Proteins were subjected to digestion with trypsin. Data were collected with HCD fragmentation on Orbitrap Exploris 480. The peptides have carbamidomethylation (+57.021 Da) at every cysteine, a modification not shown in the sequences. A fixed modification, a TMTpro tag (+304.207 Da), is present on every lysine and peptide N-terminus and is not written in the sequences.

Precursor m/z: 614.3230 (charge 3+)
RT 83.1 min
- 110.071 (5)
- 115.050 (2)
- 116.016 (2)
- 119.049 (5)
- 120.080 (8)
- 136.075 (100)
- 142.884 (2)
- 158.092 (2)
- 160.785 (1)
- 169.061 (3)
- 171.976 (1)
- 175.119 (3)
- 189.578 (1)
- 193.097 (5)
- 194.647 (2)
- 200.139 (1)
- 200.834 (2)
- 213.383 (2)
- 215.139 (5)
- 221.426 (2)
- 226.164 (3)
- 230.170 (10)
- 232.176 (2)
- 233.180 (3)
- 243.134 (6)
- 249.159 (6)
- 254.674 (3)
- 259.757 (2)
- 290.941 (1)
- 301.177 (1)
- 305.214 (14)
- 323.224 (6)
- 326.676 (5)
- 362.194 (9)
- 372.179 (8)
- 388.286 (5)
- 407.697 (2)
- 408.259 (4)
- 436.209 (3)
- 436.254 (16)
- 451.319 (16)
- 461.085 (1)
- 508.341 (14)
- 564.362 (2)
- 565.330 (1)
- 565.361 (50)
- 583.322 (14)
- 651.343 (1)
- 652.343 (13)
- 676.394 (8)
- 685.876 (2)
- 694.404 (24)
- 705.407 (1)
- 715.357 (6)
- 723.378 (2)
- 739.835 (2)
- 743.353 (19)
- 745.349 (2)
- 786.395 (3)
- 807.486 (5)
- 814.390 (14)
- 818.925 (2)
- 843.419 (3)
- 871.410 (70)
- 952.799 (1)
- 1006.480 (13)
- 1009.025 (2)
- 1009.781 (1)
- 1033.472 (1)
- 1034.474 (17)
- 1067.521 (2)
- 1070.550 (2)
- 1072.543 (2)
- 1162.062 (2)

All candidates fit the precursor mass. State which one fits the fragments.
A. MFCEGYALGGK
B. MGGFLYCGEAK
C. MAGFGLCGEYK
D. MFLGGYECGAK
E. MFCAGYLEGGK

E. Ion matches (b and y): 8 for A, 3 for B, 3 for C, 4 for D and 13 for E.

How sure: confident
Peak annotations:
ion	m/z
immonium Y	136.075
b5	871.410
y3	565.361
y4	694.404
b3	743.353
b6	1034.474
b1	436.254
y1	451.319
b4	814.390
y2	508.341
intact tag	305.214
b2	583.322
a6	1006.480
y4-18	676.394
immonium F	120.080
internal-LE	243.134
a3	715.357
internal-LE-28	215.139
y5	807.486
a1	408.259
y2(2+)	254.674
a5	843.419
a4	786.395
y1(2+)	226.164
internal-GG	115.050